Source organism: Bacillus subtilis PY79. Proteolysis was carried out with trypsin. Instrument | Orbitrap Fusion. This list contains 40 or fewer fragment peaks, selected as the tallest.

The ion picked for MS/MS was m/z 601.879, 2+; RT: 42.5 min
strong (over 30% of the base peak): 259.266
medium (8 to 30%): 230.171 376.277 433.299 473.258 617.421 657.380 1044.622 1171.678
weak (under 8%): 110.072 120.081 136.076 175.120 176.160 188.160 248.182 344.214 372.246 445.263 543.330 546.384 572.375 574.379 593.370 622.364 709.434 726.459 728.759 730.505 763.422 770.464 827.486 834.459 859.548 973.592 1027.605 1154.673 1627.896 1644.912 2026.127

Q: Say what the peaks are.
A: 376.277: y1, 433.299: y2, 546.384: y3, 617.421: y4, 730.505: y5, 859.548: y6, 344.214: b1, 473.258: b2, 657.380: b4, 770.464: b5, 827.486: b6, 445.263: a2, 593.370: precursor-17(2+), 230.171: whole tag

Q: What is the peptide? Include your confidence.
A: [TMT6plex]-NELAIGK[TMT6plex] [0.99]

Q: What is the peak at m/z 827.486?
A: The identity of the m/z 827.486 peak is b6: the first 6 residues (NELAIG), charge 1+.

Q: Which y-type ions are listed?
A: y1, y2, y3, y4, y5 and y6.

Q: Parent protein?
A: tRNA threonylcarbamoyladenosine dehydratase (tcdA, O32037), residues 8 to 14.